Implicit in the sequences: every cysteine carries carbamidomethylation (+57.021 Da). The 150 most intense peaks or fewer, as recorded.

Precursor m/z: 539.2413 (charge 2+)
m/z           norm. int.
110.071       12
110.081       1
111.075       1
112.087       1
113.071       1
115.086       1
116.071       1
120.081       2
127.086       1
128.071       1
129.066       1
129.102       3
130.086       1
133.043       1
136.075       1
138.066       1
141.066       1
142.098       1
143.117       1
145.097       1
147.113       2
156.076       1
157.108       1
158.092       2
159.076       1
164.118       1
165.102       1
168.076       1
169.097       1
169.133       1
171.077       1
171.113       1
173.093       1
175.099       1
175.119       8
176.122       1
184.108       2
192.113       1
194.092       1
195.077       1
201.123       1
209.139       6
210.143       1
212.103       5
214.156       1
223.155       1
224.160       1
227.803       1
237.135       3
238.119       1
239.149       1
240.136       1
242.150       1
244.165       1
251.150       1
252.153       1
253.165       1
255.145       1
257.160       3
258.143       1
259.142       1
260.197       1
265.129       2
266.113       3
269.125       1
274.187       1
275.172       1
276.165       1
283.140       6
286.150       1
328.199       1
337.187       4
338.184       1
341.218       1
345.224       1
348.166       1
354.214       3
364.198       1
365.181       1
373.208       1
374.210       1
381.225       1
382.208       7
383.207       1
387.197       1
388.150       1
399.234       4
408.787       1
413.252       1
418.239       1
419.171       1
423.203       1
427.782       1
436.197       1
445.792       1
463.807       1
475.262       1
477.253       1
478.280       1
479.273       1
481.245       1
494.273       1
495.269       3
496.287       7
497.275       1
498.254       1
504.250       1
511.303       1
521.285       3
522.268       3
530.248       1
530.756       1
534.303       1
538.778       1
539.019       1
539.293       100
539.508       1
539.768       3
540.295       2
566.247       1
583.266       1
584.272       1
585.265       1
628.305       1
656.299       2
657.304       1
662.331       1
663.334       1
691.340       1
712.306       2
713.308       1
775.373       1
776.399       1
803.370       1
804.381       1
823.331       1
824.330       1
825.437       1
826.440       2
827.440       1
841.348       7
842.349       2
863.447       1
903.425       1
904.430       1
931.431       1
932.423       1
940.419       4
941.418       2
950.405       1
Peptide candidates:
  HVEEFCTR	0.99
Chemical formula: C45H68N14O15S
Calculated monoisotopic mass: 1076.4709 Da
Precursor error: -2.7 ppm
Explained intensity: 21%
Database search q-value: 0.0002
Order not shown by the fragments: none
Fragment assignments: y1 175.119; y2 276.165; y3 436.197; y4 583.266; y5 712.306; y6 841.348; y7 940.419; b2 237.135; y1-18 157.108; y1-17 158.092; y2-17 259.142; y3-17 419.171; b3-18 348.166; a2 209.139; a3 338.184; immonium H 110.071; immonium R-17 112.087; immonium F 120.081; immonium C(cam) 133.043; immonium H+i 111.075; y1+i 176.122; a2+i 210.143; y4+i 584.272; y5+i 713.308; y6+i 842.349; y7+i 941.418

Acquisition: organism=Mus musculus. Cleaved with trypsin. The peptide ions were fragmented by HCD; the mass spectrometer was Orbitrap Exploris 480.